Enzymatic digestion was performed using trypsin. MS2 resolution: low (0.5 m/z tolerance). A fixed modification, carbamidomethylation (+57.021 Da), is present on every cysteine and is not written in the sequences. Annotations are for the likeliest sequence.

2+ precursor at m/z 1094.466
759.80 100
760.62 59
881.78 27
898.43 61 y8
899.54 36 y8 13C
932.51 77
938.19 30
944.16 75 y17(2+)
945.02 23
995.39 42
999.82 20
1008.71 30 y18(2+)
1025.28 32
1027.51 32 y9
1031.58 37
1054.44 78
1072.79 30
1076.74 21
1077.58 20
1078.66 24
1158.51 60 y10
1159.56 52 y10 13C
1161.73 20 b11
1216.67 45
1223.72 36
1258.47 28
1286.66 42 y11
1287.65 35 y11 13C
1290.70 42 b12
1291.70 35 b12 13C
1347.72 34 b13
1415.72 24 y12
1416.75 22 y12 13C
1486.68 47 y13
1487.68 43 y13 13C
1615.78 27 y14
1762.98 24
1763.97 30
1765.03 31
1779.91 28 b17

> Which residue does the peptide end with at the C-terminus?
Lysine [K].

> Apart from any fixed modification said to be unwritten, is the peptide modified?
The answer is no.

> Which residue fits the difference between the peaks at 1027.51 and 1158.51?
Subtraction gives 131.00, which matches the residue mass of methionine (M) (131.04).

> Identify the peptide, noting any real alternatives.
TAETGLEAEKMEGGMEDMMK
Confidence in the match: very strong, 99%

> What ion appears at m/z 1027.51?
The annotation at m/z 1027.51 is y9, which stands for the last 9 residues (EGGMEDMMK), charge 1+.

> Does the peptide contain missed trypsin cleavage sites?
1, located after K10.

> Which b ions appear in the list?
b11, b12, b13 and b17.